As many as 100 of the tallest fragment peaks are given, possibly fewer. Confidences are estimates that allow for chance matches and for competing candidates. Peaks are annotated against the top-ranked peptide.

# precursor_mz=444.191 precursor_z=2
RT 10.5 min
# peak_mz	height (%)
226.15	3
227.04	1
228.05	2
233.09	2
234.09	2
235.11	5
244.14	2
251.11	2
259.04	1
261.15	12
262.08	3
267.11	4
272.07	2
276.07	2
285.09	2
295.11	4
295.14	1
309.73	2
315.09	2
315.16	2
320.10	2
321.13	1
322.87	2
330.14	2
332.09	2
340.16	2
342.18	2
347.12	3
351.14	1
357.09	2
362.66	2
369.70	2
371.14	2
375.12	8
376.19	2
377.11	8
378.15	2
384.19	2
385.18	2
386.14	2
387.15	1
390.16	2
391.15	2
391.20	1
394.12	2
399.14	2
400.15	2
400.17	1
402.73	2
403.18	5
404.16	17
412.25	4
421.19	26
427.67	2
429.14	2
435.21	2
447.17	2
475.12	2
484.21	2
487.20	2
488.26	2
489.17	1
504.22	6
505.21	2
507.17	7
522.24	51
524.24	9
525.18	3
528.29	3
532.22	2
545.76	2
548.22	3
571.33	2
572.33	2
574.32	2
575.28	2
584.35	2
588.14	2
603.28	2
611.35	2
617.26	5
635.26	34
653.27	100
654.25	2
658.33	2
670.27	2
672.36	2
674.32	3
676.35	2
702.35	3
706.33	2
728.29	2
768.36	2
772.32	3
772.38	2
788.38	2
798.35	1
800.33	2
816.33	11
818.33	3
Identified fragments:
m/z 261.15: y2 +NK
m/z 421.19: y3 +C[Carbamidomethyl]
m/z 522.24: y4 +T
m/z 653.27: y5 +M
m/z 816.33: y6 +Y
m/z 235.11: b2 +AY
m/z 404.16: y3-17
m/z 504.22: y4-18
m/z 505.21: y4-17
m/z 635.26: y5-18
m/z 400.15: y6-17(2+)
m/z 507.17: int. MTC[Carbamidomethyl]N
Call: AYMTC[Carbamidomethyl]NK
Est. probability: 0.99
PTMs: carbamidomethylation on C5; Explained intensity: 58%; Protein's organism: Caulobacter vibrioides; Order taken from the database: N6-K7

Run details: Sampled organism(s): Caulobacter vibrioides NA1000. Conditions of this sample: strain: NA1000; medium: PYE. enzyme=trypsin. Acquisition was done on timsTOF Pro.